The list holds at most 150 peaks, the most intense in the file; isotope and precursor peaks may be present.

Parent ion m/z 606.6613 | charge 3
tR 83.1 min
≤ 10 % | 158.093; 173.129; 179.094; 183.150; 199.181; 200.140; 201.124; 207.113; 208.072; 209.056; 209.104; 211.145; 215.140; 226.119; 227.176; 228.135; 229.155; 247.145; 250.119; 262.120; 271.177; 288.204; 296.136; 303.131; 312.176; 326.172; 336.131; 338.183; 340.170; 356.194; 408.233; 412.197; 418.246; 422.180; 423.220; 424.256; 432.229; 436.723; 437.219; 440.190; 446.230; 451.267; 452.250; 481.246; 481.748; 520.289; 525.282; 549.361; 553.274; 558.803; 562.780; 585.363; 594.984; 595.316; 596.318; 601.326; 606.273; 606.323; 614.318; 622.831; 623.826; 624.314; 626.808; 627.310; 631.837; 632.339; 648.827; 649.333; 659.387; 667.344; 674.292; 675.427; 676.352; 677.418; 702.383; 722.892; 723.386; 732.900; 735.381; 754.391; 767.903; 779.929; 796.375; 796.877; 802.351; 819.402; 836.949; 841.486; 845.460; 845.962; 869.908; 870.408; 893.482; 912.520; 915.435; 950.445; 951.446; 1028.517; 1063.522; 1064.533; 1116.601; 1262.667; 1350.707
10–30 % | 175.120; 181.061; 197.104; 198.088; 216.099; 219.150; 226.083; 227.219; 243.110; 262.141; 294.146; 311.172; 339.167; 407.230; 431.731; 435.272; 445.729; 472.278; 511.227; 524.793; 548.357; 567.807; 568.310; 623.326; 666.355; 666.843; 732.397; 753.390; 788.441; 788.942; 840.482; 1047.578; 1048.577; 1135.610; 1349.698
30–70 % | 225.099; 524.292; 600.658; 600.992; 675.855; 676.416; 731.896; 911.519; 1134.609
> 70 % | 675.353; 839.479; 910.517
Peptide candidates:
* QNLLSQSHAYQIFLR: 99%
Formula: C82H128N24O23; Calculated monoisotopic mass: 1816.9584 Da; Mass error: +2.0 ppm; Cleavages seen: 14 of 14; Species: Danio rerio; Stretches of unproven order: none
Explained peaks: y1 = 175.120, y2 = 288.204, y3 = 435.272, y4 = 548.357, y5 = 676.416, y6 = 839.479, y7 = 910.517, y8 = 1047.578, y8++ = 524.292, y9 = 1134.609, y9++ = 567.807, y10 = 1262.667, y10++ = 631.837, y11 = 1349.698, y11++ = 675.353, y12++ = 731.896, y13++ = 788.441, y14++ = 845.460, b2 = 243.110, b3 = 356.194, y1-NH3 = 158.093, y2-NH3 = 271.177, y3-NH3 = 418.246, y5-NH3 = 659.387, y7-NH3 = 893.482, y9-H2O = 1116.601, y9-H2O++ = 558.803, y10-H2O++ = 622.831, y10-NH3++ = 623.326, y11-NH3++ = 666.843, y12-H2O++ = 722.892, y13-NH3++ = 779.929, y14-NH3++ = 836.949, b2-H2O = 225.099, b2-NH3 = 226.083, b3-H2O = 338.183, b3-NH3 = 339.167, b4-H2O = 451.267, b4-NH3 = 452.250, b6-H2O = 666.355, b7-H2O = 753.390, b8-H2O++ = 445.729, b9-H2O++ = 481.246, b10-H2O++ = 562.780, b11-H2O++ = 626.808, parent-H2O+++ = 600.658, internal LS-CO = 173.129, internal SQ-H2O = 198.088, internal LL-CO = 199.181, internal NL-CO = 200.140, internal LS = 201.124, internal HA = 209.104, internal SQ = 216.099, internal LL = 227.176, internal NL = 228.135, internal SHA = 296.136, internal SQS = 303.131, internal SQSH = 440.190, b3-NH3 iso1 = 340.170, b8-H2O++ iso1 = 446.230, b9-H2O++ iso1 = 481.748, y8++ iso1 = 524.793, y4 iso1 = 549.361, y9++ iso1 = 568.310, parent-H2O+++ iso1 = 600.992, parent-H2O+++ iso2 = 601.326, y10-NH3++ iso1 = 623.826, b11-H2O++ iso1 = 627.310, y10++ iso1 = 632.339, y11-NH3++ iso1 = 667.344, y11++ iso1 = 675.855, y11++ iso2 = 676.352, y5 iso1 = 677.418, y12++ iso1 = 732.397, y12++ iso2 = 732.900, b7-H2O iso1 = 754.391, y13++ iso1 = 788.942, y6 iso1 = 840.482, y6 iso2 = 841.486, y14++ iso1 = 845.962, y7 iso1 = 911.519, y7 iso2 = 912.520, y8 iso1 = 1048.577, y9 iso1 = 1135.610, y11 iso1 = 1350.707

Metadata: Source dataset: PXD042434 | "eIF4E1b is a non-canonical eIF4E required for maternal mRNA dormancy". Origin (species): Danio rerio. Digested with trypsin. Ions fragmented via HCD.